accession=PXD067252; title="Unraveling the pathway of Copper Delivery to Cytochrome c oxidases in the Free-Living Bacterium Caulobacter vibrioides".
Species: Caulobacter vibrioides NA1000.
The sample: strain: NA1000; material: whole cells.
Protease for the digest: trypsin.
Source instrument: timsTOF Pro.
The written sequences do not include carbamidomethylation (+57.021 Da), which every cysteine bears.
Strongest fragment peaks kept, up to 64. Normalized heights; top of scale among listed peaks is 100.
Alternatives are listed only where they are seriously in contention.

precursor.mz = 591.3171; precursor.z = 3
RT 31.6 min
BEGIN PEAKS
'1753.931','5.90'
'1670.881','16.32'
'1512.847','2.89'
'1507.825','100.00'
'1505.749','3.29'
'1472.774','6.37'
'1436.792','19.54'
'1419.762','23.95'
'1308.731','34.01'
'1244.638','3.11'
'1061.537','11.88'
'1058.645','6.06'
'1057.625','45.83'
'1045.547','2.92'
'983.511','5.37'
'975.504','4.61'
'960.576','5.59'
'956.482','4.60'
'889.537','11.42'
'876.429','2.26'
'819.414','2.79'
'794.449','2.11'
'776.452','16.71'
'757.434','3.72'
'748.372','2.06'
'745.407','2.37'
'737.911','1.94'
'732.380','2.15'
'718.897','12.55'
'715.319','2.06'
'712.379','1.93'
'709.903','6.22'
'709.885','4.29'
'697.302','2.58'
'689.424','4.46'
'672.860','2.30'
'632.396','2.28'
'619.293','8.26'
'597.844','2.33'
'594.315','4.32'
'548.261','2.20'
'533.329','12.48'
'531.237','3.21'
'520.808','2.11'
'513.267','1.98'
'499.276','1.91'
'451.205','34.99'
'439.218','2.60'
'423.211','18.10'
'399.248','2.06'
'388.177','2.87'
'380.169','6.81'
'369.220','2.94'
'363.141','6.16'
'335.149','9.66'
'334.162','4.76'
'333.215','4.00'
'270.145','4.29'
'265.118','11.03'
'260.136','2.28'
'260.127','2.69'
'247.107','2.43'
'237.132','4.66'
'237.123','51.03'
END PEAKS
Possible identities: {"TYAQGGHPALSGVSLSVK": "99%"}
Explained intensity: 66% | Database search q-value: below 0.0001 | Protein match: Methionine import ATP-binding protein MetN (metN, Q9A502) | Position in protein: 10-27 | Measured neutral mass: 1770.929 Da
Ions assigned:
BEGIN PEAKS
'1753.931','5.90' <unknown>
'1670.881','16.32' <y17>
'1512.847','2.89' <unknown>
'1507.825','100.00' <y16>
'1505.749','3.29' <unknown>
'1472.774','6.37' <unknown>
'1436.792','19.54' <y15>
'1419.762','23.95' <y15-NH3>
'1308.731','34.01' <y14>
'1244.638','3.11' <unknown>
'1061.537','11.88' <unknown>
'1058.645','6.06' <unknown>
'1057.625','45.83' <y11>
'1045.547','2.92' <unknown>
'983.511','5.37' <unknown>
'975.504','4.61' <unknown>
'960.576','5.59' <y10>
'956.482','4.60' <unknown>
'889.537','11.42' <y9>
'876.429','2.26' <unknown>
'819.414','2.79' <unknown>
'794.449','2.11' <unknown>
'776.452','16.71' <y8>
'757.434','3.72' <unknown>
'748.372','2.06' <unknown>
'745.407','2.37' <y16-H2O(2+)>
'737.911','1.94' <unknown>
'732.380','2.15' <unknown>
'718.897','12.55' <y15(2+)>
'715.319','2.06' <b7>
'712.379','1.93' <unknown>
'709.903','6.22' <unknown>
'709.885','4.29' <y15-H2O(2+)>
'697.302','2.58' <b7-H2O>
'689.424','4.46' <y7>
'672.860','2.30' <unknown>
'632.396','2.28' <y6>
'619.293','8.26' <unknown>
'597.844','2.33' <y12(2+)>
'594.315','4.32' <unknown>
'548.261','2.20' <unknown>
'533.329','12.48' <y5>
'531.237','3.21' <unknown>
'520.808','2.11' <y11-NH3(2+)>
'513.267','1.98' <unknown>
'499.276','1.91' <unknown>
'451.205','34.99' <unknown>
'439.218','2.60' <unknown>
'423.211','18.10' <unknown>
'399.248','2.06' <unknown>
'388.177','2.87' <unknown>
'380.169','6.81' <int. QGGH>
'369.220','2.94' <unknown>
'363.141','6.16' <unknown>
'335.149','9.66' <unknown>
'334.162','4.76' <unknown>
'333.215','4.00' <y3>
'270.145','4.29' <unknown>
'265.118','11.03' <b2>
'260.136','2.28' <unknown>
'260.127','2.69' <unknown>
'247.107','2.43' <b2-H2O>
'237.132','4.66' <unknown>
'237.123','51.03' <a2>
END PEAKS